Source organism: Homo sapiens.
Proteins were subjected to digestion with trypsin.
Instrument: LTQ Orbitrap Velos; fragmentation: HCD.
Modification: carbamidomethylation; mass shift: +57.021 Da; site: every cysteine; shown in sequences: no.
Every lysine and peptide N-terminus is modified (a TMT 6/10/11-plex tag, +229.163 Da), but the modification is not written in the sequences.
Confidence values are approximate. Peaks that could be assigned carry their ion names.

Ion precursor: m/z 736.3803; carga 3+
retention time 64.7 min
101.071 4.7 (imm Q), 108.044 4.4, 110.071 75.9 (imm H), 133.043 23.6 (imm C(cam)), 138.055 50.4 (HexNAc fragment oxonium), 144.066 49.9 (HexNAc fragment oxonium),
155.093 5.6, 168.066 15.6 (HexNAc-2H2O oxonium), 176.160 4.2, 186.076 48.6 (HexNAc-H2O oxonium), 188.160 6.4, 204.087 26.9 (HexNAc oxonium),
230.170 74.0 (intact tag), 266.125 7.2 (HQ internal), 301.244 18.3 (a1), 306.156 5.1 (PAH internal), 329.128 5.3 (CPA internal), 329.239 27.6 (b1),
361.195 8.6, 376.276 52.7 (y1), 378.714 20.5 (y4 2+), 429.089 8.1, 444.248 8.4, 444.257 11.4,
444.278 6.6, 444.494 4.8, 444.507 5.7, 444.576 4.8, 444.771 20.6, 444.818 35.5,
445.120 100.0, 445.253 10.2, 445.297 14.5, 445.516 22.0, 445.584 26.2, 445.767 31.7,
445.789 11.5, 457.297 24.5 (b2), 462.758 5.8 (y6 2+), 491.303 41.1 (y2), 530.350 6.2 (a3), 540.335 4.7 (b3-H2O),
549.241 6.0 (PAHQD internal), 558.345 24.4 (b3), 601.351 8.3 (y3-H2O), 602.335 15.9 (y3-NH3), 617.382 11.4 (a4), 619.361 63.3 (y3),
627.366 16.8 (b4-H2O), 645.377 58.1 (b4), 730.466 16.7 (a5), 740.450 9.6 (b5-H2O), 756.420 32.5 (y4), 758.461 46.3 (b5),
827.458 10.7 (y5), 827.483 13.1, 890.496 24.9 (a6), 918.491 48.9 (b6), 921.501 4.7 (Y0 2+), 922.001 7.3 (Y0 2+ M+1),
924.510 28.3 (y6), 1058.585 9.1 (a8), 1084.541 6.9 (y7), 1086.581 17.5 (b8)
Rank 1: VQTSLCPAHQDK plus O-linked sugar of composition HexNAc1Hex1 (+365.132 Da), site not determined 0.90
Precursor neutral mass: 2206.119 Da